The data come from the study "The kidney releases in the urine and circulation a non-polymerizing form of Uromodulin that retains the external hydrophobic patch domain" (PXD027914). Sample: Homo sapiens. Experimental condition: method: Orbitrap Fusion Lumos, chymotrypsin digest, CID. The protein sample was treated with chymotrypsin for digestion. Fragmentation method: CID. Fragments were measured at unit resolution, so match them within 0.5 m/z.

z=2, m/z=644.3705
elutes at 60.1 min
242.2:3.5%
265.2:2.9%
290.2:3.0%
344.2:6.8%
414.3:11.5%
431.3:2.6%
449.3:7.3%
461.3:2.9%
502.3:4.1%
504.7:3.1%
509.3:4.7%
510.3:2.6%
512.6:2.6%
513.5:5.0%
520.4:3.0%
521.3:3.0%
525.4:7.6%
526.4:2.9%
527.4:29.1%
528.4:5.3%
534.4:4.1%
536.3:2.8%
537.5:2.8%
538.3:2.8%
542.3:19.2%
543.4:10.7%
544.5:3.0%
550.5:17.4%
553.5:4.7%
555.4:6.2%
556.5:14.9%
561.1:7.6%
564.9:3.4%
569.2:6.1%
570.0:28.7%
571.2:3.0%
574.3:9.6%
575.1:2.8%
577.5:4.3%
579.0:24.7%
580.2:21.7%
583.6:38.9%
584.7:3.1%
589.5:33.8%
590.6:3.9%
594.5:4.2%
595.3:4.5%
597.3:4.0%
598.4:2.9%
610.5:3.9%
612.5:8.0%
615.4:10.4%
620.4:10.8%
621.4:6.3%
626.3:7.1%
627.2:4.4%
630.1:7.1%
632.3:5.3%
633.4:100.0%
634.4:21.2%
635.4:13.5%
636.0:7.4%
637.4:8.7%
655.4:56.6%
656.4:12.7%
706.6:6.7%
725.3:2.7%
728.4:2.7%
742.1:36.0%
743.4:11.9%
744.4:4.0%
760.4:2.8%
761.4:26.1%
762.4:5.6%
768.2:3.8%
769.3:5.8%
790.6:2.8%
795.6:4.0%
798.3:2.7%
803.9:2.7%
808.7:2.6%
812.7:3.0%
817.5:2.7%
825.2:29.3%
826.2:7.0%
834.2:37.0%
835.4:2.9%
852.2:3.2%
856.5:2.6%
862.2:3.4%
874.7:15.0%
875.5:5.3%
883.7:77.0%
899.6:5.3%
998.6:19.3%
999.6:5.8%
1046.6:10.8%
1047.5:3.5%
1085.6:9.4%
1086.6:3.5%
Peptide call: LKTALQPM[+15.9949]VSAL
P(correct): 98%
Modifications: oxidation on M8
Formula: C57H102N14O17S
Monoisotopic mass: 1286.7268 Da
Mass error: -0.3 ppm
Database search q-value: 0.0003
Source protein: Uromodulin (UMOD, P07911)
Location: 435-446
Protein's organism: Homo sapiens
Measured neutral mass: 1286.726 Da
Assignments:
242.2 b2
290.2 y3
414.3 b4
509.3 b5-H2O
527.4 b5
528.4 b5 M+1
536.3 y5
579.0 b11(2+) or y11-H2O(2+)
615.4 y6-H2O
633.4 y6
634.4 y6 M+1
637.4 b6-H2O
655.4 b6
656.4 b6 M+1
761.4 y7
762.4 y7 M+1
856.5 y8-H2O
874.7 y8
875.5 y8 M+1
899.6 b8
998.6 b9
999.6 b9 M+1
1046.6 y10
1047.5 y10 M+1
1085.6 b10
1086.6 b10 M+1